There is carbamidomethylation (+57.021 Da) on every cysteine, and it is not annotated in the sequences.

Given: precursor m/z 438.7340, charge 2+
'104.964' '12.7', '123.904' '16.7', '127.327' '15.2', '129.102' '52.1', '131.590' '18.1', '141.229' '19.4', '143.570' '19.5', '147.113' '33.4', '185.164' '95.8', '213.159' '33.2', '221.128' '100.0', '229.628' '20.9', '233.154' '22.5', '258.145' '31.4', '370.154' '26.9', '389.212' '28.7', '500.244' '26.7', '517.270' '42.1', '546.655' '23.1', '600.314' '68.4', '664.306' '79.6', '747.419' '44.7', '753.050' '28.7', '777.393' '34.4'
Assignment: VLM[Oxidation]QNQK, 0.99
Modified residues: oxidation on M3
Formula: C36H65N11O12S
Theoretical neutral mass: 875.4535 Da
Error: -0.0 ppm
Matched intensity: 51%
Bond coverage: 5 of 6
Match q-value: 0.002
Measured neutral mass: 875.453 Da
Peak labels:
y1 +K 147.113
y3 +NQ 389.212
y4 +Q 517.270
y5 +M[Oxidation] 664.306
y6 +L 777.393
b2 +VL 213.159
y1-H2O 129.102
y2-NH3 258.145
y4-NH3 500.244
a2 185.164

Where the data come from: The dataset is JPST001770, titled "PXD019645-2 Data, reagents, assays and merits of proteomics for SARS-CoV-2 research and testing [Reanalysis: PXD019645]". The protease used was trypsin. The mass spectrometer was Orbitrap Fusion Lumos.